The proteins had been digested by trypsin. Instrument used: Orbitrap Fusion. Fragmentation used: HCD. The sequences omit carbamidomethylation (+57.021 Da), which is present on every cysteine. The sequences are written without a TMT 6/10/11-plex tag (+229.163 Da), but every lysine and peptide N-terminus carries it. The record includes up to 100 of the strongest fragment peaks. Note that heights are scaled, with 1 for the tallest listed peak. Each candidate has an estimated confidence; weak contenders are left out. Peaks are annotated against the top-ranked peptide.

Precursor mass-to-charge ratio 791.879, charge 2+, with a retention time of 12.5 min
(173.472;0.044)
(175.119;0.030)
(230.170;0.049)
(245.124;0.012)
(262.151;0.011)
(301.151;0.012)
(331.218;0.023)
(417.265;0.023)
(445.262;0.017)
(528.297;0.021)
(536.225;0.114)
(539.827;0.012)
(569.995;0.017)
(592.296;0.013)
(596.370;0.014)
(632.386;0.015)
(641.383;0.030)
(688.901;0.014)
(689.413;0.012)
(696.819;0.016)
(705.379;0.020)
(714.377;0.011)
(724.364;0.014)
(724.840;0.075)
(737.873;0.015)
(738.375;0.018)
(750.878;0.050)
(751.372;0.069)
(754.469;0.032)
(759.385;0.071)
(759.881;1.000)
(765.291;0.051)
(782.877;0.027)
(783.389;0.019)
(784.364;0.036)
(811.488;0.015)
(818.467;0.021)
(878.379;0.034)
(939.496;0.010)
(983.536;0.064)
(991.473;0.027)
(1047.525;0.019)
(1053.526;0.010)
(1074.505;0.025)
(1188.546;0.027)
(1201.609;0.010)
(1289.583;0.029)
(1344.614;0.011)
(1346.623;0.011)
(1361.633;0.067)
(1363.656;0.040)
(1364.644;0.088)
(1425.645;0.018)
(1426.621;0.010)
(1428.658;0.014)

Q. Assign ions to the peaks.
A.
175.119: y1
230.170: cleaved tag
245.124: y2-NH3
262.151: y2
331.218: b1
417.265: a2
445.262: b2
528.297: b3-CH4SO
536.225: y4
592.296: b3
641.383: b4-CH4SO
705.379: b4
754.469: b5-CH4SO
759.881: prec-CH4SO 2+
765.291: y7
782.877: prec-H2O 2+
811.488: b6-CH4SO
818.467: b5
878.379: y8
983.536: b8-CH4SO
991.473: y9
1047.525: b8
1074.505: y10-CH4SO
1188.546: y11-CH4SO

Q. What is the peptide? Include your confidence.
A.
1) TNM(ox)LLGGDNCSR: 99%